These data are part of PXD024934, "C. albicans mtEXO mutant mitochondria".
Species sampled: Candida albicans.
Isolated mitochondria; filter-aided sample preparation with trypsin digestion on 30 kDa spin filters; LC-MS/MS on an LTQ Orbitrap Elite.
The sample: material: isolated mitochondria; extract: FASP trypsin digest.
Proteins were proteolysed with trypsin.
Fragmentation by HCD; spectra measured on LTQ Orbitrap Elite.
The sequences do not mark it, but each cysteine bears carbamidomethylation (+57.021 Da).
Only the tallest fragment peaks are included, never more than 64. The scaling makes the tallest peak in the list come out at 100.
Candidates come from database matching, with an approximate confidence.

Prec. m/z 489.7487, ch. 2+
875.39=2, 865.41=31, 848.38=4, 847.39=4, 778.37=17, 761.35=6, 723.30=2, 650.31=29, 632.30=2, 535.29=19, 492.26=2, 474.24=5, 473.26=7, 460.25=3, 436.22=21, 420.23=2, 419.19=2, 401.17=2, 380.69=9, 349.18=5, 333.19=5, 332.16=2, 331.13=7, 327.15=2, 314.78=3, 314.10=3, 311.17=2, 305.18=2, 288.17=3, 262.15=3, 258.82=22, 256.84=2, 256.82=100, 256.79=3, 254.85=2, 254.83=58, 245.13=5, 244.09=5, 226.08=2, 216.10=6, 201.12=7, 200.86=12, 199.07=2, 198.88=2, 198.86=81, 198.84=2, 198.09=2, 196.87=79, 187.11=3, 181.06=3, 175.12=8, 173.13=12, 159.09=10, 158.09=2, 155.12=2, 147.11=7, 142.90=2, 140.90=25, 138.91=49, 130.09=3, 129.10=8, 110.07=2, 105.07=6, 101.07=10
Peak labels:
m/z 175.12: y1
m/z 262.15: y2
m/z 349.18: y3
m/z 436.22: y4
m/z 535.29: y5
m/z 650.31: y6
m/z 778.37: y7
m/z 865.41: y8
m/z 201.12: b2
m/z 158.09: y1-NH3
m/z 245.13: y2-NH3
m/z 332.16: y3-NH3
m/z 419.19: y4-NH3
m/z 632.30: y6-H2O
m/z 761.35: y7-NH3
m/z 380.69: y7-H2O++
m/z 847.39: y8-H2O
m/z 848.38: y8-NH3
m/z 311.17: b3-H2O
m/z 173.13: a2
m/z 331.13: internal SQD
m/z 101.07: imm. Q
Match: ISQDVSSSR
Chance of being right: 0.99
PTMs: none
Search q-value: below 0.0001
Species: Candida albicans
Neutral mass: 977.483 Da